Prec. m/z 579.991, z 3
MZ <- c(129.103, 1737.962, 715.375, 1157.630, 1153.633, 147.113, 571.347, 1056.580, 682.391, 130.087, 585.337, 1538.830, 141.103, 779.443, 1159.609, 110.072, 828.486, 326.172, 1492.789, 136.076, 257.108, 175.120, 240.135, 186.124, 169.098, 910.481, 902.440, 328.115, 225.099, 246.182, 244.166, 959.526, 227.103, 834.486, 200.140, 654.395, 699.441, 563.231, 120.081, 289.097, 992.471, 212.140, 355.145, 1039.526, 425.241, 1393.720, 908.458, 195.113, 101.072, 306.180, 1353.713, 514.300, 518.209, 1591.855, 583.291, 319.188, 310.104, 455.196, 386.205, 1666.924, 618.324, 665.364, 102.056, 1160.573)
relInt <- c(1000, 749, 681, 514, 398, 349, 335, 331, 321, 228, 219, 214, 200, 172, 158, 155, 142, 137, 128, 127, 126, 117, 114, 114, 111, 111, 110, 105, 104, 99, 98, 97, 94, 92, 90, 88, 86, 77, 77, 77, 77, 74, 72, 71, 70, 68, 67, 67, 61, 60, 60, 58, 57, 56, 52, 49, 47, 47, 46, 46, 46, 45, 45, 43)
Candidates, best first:
1. AKK(+57.02)EAPPMEKPEVVK (confidence 55%)
2. (+57.02)-AKKEAPPMEKPEVVK (confidence 20%)
3. AK(+57.02)KEAPPMEKPEVVK (confidence 5%)
From protein: Small ribosomal subunit protein uS19 (Rps15, P62843) | Residues: 63-77 | Taxon: Mus musculus
Ions assigned under the best match: 129.103 (y1-H2O) | 1737.962 (prec) | 1153.633 (y10) | 147.113 (y1) | 571.347 (y5) | 1056.580 (y9) | 682.391 (b6) | 130.087 (y1-NH3) | 585.337 (b5) | 1538.830 (y13) | 779.443 (b7) | 828.486 (y7) | 326.172 (PEV internal) | 1492.789 (b13) | 910.481 (b8) | 246.182 (y2) | 959.526 (y8) | 200.140 (b2) | 654.395 (a6) | 699.441 (y6) | 1039.526 (b9) | 425.241 (PEVV internal) | 1393.720 (b12) | 1353.713 (y12) | 514.300 (b4) | 1591.855 (b14) | 583.291 (PPMEK internal) | 455.196 (PPME internal) | 386.205 (K(+57.02)EA internal) | 1666.924 (y14) | 665.364 (b6-NH3) | 102.056 (Imm-E)

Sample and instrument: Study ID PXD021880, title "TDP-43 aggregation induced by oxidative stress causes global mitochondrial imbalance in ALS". In terms of species, the sample is from Mus musculus. The digest was prepared with trypsin. Acquisition instrument: Q Exactive HF. Fragments with a clear isotope pattern were recalculated as singly charged ions.